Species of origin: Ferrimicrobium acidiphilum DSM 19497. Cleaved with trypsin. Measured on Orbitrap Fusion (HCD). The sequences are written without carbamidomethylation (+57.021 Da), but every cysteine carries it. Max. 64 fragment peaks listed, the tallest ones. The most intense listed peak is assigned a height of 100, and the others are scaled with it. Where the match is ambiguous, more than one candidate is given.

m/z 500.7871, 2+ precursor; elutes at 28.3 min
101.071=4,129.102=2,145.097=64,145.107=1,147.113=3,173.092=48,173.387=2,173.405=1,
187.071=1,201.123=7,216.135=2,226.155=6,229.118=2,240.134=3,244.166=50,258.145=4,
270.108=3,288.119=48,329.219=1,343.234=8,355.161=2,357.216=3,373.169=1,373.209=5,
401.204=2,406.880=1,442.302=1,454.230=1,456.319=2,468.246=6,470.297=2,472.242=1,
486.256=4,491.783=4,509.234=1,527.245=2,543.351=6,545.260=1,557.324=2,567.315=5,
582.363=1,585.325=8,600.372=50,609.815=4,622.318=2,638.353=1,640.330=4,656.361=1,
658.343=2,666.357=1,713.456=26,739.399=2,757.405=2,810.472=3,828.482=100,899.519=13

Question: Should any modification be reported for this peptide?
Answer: Modifications to report: none.

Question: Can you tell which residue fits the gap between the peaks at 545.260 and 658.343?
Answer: Between the peaks lies a gap of 113.083, matching leucine or isoleucine (L/I), for which the residue mass is 113.084.

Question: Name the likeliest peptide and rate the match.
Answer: TADLGSIVPK
P(correct): 99%

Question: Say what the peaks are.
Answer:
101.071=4 ?,129.102=2 y1-H2O,145.097=64 a2,145.107=1 ?,147.113=3 y1,173.092=48 b2,173.387=2 ?,173.405=1 ?,
187.071=1 AD internal,201.123=7 SI internal,216.135=2 ?,226.155=6 y2-H2O,229.118=2 DL internal,240.134=3 LGS-H2O internal,244.166=50 y2,258.145=4 LGS internal,
270.108=3 b3-H2O,288.119=48 b3,329.219=1 ?,343.234=8 y3,355.161=2 ?,357.216=3 GSIV internal,373.169=1 DLGS internal,373.209=5 a4,
401.204=2 b4,406.880=1 ?,442.302=1 ?,454.230=1 ?,456.319=2 y4,468.246=6 ?,470.297=2 ?,472.242=1 ?,
486.256=4 ?,491.783=4 precursor-H2O(2+),509.234=1 ?,527.245=2 b6-H2O,543.351=6 y5,545.260=1 b6,557.324=2 ?,567.315=5 ?,
582.363=1 y6-H2O,585.325=8 ?,600.372=50 y6,609.815=4 ?,622.318=2 ?,638.353=1 ?,640.330=4 b7-H2O,656.361=1 ?,
658.343=2 b7,666.357=1 ?,713.456=26 y7,739.399=2 b8-H2O,757.405=2 b8,810.472=3 y8-H2O,828.482=100 y8,899.519=13 y9

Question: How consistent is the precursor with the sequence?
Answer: The error is -0.4 ppm relative to the theoretical m/z of 500.7873.